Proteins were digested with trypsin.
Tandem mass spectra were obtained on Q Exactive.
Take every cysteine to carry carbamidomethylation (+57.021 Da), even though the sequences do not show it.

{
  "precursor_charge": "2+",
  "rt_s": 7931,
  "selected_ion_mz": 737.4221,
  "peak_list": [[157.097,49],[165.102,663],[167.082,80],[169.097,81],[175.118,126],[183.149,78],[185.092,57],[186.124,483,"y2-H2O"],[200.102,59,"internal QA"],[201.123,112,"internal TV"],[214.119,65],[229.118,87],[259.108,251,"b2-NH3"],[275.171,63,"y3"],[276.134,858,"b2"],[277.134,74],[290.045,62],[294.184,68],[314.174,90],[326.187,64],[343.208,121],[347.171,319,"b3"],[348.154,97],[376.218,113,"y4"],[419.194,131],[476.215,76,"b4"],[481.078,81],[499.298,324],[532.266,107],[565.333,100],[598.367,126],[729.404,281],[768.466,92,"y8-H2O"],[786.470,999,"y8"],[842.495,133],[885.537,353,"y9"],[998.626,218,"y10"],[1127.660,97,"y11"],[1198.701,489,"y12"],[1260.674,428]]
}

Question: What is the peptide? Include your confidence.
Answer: FQAEIVPLTVTAGK (prob. 99%)
Probably co-isolated: NVPSYALMVGVPAR (2+, m/z 737.39): y1 175.118, b2 214.119, y3 343.208, y5 499.298, y6 598.367, y7 729.404, y8 842.495, y12 1260.674